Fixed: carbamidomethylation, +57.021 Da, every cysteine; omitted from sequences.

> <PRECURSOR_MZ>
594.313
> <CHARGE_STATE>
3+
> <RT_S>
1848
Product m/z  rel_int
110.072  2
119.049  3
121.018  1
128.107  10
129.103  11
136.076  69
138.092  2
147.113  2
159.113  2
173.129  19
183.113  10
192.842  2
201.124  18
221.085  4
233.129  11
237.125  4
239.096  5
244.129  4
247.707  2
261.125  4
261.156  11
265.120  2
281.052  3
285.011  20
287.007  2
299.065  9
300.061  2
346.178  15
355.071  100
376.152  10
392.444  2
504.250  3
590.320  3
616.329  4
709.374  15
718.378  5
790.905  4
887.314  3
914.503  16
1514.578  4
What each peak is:
y1-H2O	129.103
immonium Y	136.076
y1	147.113
a2	173.129
b2-H2O	183.113
b2	201.124
YP-CO internal	233.129
TY-CO internal	237.125
y2-NH3	244.129
YP internal	261.125
y2	261.156
TY internal	265.120
b3-H2O	346.178
PYD internal	376.152
PYDK internal	504.250
y5	590.320
y12++	709.374
y6	718.378
y13++	790.905
y8	914.503
Possible identities:
- VTYPYDKPVQTVENK (prob. 99%)
Molecular formula: C81H125N19O26
Calculated monoisotopic mass: 1779.9043 Da
Matched intensity: 57%
Bonds covered: 7 of 14
Source protein: Carboxypeptidase D (CPD, O75976)
Protein positions: 1102-1116
Taxon: Homo sapiens
Neutral mass: 1779.917 Da

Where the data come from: The sample was prepared from Homo sapiens. Fragmentation mode: HCD.